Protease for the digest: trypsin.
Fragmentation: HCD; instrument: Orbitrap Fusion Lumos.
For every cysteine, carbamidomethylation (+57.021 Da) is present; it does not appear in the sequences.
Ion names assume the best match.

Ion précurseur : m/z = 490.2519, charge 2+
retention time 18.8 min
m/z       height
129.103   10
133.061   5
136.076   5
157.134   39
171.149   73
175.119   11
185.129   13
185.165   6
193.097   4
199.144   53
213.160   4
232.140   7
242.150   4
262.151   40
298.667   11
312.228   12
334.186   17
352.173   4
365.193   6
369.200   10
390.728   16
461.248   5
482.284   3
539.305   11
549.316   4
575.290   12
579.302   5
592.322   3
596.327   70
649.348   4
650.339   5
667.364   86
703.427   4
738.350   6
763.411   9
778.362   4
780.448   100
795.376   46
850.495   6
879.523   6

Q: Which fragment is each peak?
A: 136.076 is Imm-Y, 157.134 is a2, 175.119 is y1, 185.129 is b2, 242.150 is b3, 461.248 is y4, 575.290 is y5, 738.350 is y6, 795.376 is y7

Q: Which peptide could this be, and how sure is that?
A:
* ALGYNTNAR [99%]
Probable co-eluting peptide: VVLAGGLHGR, charge 2, m/z 489.80; its peaks: 199.144 is b2, 232.140 is y2, 312.228 is b3, 369.200 is y3, 482.284 is y4, 539.305 is y5, 596.327 is y6, 667.364 is y7, 780.448 is y8, 879.523 is y9